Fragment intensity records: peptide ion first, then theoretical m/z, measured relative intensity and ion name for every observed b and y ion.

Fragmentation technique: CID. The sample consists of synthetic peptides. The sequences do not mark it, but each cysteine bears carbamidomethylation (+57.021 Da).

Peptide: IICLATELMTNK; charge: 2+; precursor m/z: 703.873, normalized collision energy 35
227.18 111 b(2)
261.16 63 y(2)
362.20 412 y(3)
387.21 349 b(3)
493.24 571 y(4)
500.29 222 b(4)
571.33 333 b(5)
590.79 936 y(10)++
606.33 333 y(5)
647.33 999 y(11)++
672.37 301 b(6)
735.37 285 y(6)
801.42 238 b(7)
836.42 650 y(7)
907.46 682 y(8)
914.50 428 b(8)
1020.54 460 y(9)
1045.54 444 b(9)
1146.59 159 b(10)
1180.57 745 y(10)
1260.63 79 b(11)
1293.65 32 y(11)

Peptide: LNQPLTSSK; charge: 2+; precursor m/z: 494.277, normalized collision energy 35
147.11 30 y(1)
211.62 20 y(4)++
228.13 250 b(2)
234.14 30 y(2)
316.68 20 y(6)++
321.18 80 y(3)
356.19 280 b(3)
380.71 80 y(7)++
422.22 120 y(4)
437.74 130 y(8)++
453.25 20 b(4)
535.31 40 y(5)
566.33 40 b(5)
632.36 999 y(6)
667.38 40 b(6)
754.41 20 b(7)
760.42 440 y(7)
841.44 60 b(8)
874.46 40 y(8)

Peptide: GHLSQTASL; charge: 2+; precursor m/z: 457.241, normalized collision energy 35
132.10 41 y(1)
195.09 20 b(2)
219.13 591 y(2)
290.17 51 y(3)
308.17 41 b(3)
348.18 71 b(7)++
391.69 560 b(8)++
395.20 61 b(4)
519.28 20 y(5)
523.26 133 b(5)
606.31 31 y(6)
624.31 133 b(6)
695.35 999 b(7)
719.39 10 y(7)
782.38 418 b(8)

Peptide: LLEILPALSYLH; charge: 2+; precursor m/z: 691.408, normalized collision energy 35
227.18 40 b(2)
356.22 110 b(3)
400.72 20 y(7)++
432.22 20 y(3)
469.30 200 b(4)
519.26 60 y(4)
578.32 50 y(10)++
582.39 470 b(5)
632.34 20 y(5)
634.87 10 y(11)++
800.43 999 y(7)
863.56 50 b(8)
913.51 230 y(8)
950.59 20 b(9)
1026.60 100 y(9)
1155.64 100 y(10)